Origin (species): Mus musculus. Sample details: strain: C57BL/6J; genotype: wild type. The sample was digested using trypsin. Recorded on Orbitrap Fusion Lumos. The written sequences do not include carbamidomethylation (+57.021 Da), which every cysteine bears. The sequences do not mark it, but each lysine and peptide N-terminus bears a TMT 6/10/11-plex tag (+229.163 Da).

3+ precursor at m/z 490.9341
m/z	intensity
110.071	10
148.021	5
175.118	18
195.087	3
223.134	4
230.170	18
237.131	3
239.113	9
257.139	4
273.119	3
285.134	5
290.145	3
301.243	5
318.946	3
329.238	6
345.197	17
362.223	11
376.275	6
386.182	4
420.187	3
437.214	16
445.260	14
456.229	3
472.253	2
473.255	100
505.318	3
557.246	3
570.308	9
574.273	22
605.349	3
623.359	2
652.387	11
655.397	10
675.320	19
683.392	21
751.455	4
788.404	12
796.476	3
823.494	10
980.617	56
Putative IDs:
1) SQDDIIPPSRN (prob. 0.90)
PTMs: only the fixed ones; Molecular formula: C59[13C]4H104N17[15N]O22; Mass error: +8.7 ppm; Share of listed intensity explained: 40%; Bond coverage: 5 of 10; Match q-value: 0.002; From protein: Collagen alpha-1(XIV) chain (Col14a1, Q80X19); Protein positions: 272-282; Cleavage: one end was not made by the enzyme; Residues whose order the peaks leave open: S1-Q2, P8-N11
Fragment assignments:
mz,ion
473.255,y4+
683.392,y6+
675.320,b4+
445.260,b2+
788.404,b5+
570.308,y5+
796.476,y7+
237.131,y4++
456.229,y4-NH3+